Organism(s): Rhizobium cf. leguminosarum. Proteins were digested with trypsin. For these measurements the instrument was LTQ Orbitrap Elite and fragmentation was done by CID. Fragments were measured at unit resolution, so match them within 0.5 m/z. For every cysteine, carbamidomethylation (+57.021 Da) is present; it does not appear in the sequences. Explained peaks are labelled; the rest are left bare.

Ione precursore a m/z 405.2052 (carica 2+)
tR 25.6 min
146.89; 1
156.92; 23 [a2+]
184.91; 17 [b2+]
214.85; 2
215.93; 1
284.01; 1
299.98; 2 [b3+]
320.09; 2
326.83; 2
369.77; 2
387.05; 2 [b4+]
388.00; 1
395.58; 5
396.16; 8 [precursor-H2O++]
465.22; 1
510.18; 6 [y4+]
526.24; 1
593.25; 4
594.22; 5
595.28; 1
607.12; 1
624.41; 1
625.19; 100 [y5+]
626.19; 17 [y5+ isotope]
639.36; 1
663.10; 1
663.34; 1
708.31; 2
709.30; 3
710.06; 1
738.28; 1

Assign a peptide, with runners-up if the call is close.
AIDSFEK
Match confidence: confident, 99%

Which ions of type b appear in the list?
b2, b3 and b4.

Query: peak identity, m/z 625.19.
Assignment for m/z 625.19: y5+, i.e. the last 5 residues (DSFEK), charge 1+.

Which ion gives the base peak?
The signal at m/z 625.19 corresponds to y5+, namely the last 5 residues (DSFEK), charge 1+.